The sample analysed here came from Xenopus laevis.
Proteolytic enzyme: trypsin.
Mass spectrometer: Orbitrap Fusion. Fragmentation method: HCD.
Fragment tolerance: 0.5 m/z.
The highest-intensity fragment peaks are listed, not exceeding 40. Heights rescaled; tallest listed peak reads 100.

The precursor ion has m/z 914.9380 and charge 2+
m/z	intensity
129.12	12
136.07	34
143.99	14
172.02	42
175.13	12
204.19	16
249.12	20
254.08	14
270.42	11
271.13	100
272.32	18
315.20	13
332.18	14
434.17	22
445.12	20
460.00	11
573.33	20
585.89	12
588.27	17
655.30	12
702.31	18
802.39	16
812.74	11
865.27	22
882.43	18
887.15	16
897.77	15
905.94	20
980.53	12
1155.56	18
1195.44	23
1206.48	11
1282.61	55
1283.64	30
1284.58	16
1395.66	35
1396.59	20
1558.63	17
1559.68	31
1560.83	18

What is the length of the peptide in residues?
16 amino acid residues.

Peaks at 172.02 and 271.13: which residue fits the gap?
Measured gap 99.11 versus residue mass 99.07: a match to valine (V).

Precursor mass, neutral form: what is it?
1827.861 Da = 2 × (m/z − 1.00728).

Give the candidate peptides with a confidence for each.
NGVYLSSENYEQLQGK
Probability: 99%

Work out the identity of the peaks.
y1-18 129.12, Y immonium 136.07, a2 143.99, b2 172.02, y2 204.19, b3-17 254.08, b3 271.13, y3-17 315.20, y3 332.18, b4 434.17, y4 445.12, y5 573.33, y6 702.31, y7 865.27, p-18(2+) 905.94, y10 1195.44, y11 1282.61, y11 13C 1283.64, y12 1395.66, y12 13C 1396.59, y13 1558.63

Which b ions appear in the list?
b2, b3 and b4.

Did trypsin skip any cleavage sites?
None.